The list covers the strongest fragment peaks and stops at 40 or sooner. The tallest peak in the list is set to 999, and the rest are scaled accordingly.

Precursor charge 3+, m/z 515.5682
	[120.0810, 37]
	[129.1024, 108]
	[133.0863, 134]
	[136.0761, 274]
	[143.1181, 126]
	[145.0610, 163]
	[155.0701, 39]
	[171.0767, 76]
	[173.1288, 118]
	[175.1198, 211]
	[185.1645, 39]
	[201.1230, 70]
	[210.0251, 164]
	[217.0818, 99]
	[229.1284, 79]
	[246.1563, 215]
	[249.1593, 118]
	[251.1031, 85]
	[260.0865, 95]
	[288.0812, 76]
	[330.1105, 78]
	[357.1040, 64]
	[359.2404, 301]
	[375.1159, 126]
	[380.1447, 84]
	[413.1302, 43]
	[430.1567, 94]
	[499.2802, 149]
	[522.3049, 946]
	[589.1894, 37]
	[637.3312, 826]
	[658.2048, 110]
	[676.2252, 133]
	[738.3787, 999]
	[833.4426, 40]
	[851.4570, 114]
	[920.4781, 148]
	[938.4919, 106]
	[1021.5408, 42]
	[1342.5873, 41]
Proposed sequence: SGDDMTSLTDYIAR [0.99]
Modified residues: none; Elemental formula: C63H101N17O26S; Calculated monoisotopic mass: 1543.6824 Da; Explained intensity: 78%; Backbone bonds with an ion: 11 of 13; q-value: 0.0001; Neutral mass: 1543.683 Da
Interpreted peaks:
ion	m/z
y1	175.1198
y2	246.1563
y3	359.2404
y4	522.3049
y5	637.3312
y6	738.3787
y7	851.4570
y8	938.4919
b2	145.0610
b3	260.0865
b4	375.1159
y2-NH3	229.1284
y8-H2O	920.4781
y9-H2O	1021.5408
b4-H2O	357.1040
b6-H2O	589.1894
b7-H2O	676.2252
int SL-CO	173.1288
int SL	201.1230
int TD	217.0818
int GDD	288.0812
int TDY	380.1447
imm. Y	136.0761

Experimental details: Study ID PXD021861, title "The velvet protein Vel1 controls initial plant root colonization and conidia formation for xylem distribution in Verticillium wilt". This one is from Verticillium dahliae JR2. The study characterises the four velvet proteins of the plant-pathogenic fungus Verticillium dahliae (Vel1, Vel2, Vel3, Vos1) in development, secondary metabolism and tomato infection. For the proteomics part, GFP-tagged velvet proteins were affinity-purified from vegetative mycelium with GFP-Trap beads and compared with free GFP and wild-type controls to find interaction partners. Sample conditions: strain: JR2; material: mycelium; medium: potato dextrose medium; time: 72 h growth; extract: GFP-Trap affinity pull-down. Proteins were subjected to digestion with trypsin. The mass spectrometer was Q Exactive HF. Processing: isotope clusters collapsed and converted to charge 1; other peaks left as measured.